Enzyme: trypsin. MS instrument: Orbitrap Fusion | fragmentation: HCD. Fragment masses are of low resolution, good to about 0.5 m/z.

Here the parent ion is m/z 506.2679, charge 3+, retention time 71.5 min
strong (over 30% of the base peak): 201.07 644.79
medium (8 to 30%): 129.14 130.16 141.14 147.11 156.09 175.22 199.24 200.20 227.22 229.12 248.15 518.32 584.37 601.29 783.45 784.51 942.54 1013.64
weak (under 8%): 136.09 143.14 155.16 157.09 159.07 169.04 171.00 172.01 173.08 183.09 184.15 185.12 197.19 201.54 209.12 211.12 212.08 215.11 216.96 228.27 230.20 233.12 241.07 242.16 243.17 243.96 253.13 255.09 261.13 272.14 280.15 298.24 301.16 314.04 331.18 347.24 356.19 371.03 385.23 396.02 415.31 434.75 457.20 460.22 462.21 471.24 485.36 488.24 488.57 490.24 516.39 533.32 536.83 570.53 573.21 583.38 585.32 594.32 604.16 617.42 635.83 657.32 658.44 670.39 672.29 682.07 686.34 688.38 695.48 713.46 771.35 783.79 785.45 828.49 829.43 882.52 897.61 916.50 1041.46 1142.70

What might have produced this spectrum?
DITDRLDAVGNVTK, confident

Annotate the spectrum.
a2 at 201.07 | y12²⁺ at 644.79 | y2 at 248.15 | y1 at 147.11 | y1-H2O at 129.14 | b5 at 601.29 | y5 at 518.32 | b2 at 229.12 | y10²⁺ at 536.83 | y7 at 688.38 | y6 at 617.42 | y3 at 347.24 | y11²⁺ at 594.32 | b2-H2O at 211.12 | y9 at 916.50

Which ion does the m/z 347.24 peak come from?
That's y3 at m/z 347.24, in other words the last 3 residues (VTK), charge 1+.

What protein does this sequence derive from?
H(+)-exporting diphosphatase (AB1Y20_021590, A0AB34JM15), residues 509 to 522.

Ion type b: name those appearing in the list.
b2 and b5.

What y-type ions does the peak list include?
y1, y2, y3, y5, y6, y7, y9, y10, y11 and y12.